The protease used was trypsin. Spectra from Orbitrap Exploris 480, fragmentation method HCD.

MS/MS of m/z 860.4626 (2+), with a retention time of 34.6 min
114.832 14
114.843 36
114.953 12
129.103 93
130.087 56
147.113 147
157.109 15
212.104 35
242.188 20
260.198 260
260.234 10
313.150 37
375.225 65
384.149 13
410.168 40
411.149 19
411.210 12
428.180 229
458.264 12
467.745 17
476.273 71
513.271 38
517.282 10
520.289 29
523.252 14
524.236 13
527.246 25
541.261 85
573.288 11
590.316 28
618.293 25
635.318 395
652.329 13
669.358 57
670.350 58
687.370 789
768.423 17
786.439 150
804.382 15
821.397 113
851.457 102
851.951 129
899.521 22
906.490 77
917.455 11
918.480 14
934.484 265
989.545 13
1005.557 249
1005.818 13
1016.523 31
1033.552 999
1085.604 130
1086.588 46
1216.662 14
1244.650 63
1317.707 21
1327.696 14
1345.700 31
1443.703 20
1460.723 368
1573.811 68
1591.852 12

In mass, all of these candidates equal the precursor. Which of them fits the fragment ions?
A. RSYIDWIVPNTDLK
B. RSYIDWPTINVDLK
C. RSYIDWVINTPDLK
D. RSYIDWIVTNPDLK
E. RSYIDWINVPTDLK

(A)
How many b and y ions does each candidate match? 20 for A, 11 for B, 14 for C, 17 for D and 16 for E.

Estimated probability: 99%
Assignments:
y1-H2O 129.103
y1-NH3 130.087
y1 147.113
int PN 212.104
y2-H2O 242.188
y2 260.198
int PNT 313.150
y3 375.225
int PNTD 428.180
y4-H2O 458.264
b7 2+ 467.745
y4 476.273
b8 2+ 517.282
b4 520.289
int PNTDL 541.261
y5-NH3 573.288
y5 590.316
b5-NH3 618.293
b5 635.318
y6-H2O 669.358
y6-NH3 670.350
y6 687.370
y7-H2O 768.423
y7 786.439
b6 821.397
precursor-H2O 2+ 851.457
precursor-NH3 2+ 851.951
y8 899.521
a7 906.490
b7-NH3 917.455
b7 934.484
a8 1005.557
b8-NH3 1016.523
b8 1033.552
y9 1085.604
b10 1244.650
a11 1317.707
b11-H2O 1327.696
b11 1345.700
b12-NH3 1443.703
b12 1460.723
b13 1573.811